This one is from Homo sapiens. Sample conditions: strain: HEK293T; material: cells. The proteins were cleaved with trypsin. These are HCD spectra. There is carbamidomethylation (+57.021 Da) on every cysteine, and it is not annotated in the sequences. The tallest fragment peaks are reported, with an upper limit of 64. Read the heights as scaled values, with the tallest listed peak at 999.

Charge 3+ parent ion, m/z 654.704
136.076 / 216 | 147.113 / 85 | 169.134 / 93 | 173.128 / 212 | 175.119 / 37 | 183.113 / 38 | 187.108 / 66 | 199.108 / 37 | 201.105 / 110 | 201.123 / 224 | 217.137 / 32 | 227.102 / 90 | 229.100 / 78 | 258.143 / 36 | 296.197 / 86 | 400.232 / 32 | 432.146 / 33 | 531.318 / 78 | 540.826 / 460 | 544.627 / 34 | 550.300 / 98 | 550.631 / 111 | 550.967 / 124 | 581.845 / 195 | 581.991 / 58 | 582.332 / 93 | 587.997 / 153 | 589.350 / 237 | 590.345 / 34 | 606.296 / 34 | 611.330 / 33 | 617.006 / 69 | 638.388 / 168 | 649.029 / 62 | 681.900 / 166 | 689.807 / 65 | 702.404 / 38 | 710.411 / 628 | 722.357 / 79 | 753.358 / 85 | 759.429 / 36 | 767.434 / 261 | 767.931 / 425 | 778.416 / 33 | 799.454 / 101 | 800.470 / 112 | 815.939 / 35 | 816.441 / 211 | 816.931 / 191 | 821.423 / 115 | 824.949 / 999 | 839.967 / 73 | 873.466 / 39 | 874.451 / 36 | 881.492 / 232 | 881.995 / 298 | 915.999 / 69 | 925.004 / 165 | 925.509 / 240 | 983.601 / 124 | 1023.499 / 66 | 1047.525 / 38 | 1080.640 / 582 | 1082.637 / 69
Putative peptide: LSLNN[Deamidated]GSITHLVIRPNGR
Match confidence: 0.85
Close rivals: LSLN[Deamidated]NGSITHLVIRPNGR, probability 0.10
Same sequence; the site is what is uncertain.
PTMs: deamidation on N5
Molecular formula: C84H144N28O26
Monoisotopic mass: 1961.0807 Da
Source protein: Serine/threonine-protein phosphatase PGAM5, mitochondrial (PGAM5, Q96HS1)
Location: 252-269
Organism: Homo sapiens
Residues the ladder does not order: H10-G17
What each peak is for the first candidate: 175.119 y1, 531.318 y9 2+, 581.845 y10 2+, 638.388 y11 2+, 681.900 y12 2+, 710.411 y13 2+, 767.931 y14 2+, 824.949 y15 2+, 550.300 y15 3+, 881.492 y16 2+, 587.997 y16 3+, 925.004 y17 2+, 617.006 y17 3+, 201.123 b2, 815.939 y15-H2O 2+, 816.441 y15-NH3 2+, 915.999 y17-H2O 2+, 183.113 b2-H2O, 296.197 b3-H2O, 173.128 a2, 649.029 precursor-NH3 3+, 258.143 internal GSI, 550.631 y15 3+ 13C, 550.967 y15 3+ 13C2, 881.995 y16 2+ 13C, 925.509 y17 2+ 13C